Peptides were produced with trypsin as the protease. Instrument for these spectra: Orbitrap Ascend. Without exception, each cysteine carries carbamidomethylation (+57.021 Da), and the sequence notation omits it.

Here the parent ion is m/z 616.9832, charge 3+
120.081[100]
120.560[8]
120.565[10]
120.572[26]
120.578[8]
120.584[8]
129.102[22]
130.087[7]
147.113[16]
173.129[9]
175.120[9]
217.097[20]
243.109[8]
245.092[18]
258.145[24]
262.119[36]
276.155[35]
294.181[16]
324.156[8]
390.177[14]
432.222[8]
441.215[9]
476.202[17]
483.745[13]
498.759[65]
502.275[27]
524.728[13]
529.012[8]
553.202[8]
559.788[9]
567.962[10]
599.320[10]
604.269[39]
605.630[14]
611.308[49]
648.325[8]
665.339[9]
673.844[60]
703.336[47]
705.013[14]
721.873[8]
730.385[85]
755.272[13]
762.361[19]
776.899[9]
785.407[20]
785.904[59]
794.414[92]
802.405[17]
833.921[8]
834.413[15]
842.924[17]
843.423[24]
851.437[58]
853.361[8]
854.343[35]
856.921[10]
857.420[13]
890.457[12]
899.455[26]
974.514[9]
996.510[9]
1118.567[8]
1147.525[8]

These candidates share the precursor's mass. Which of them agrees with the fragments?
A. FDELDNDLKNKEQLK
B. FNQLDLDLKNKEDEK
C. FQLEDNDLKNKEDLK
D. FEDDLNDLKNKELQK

(B)
The b and y ions that match come to 2 for A, 14 for B, 2 for C and 2 for D.

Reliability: almost certain
Fragment assignments: F immonium (120.081), y13++ (794.414), y12++ (730.385), y11++ (673.844), y13-NH3++ (785.904), y14++ (851.437), p-NH3+++ (611.308), b2 (262.119), y2 (276.155), y8++ (502.275), y2-H2O (258.145), y1-H2O (129.102), y13-H2O++ (785.407), y6 (762.361), b2-NH3 (245.092), y1 (147.113), b3 (390.177), y7 (890.457), y14+++ (567.962), y9++ (559.788), y9 (1118.567), int(NQ) (243.109), y5 (648.325), y12-NH3++ (721.873), y1-NH3 (130.087)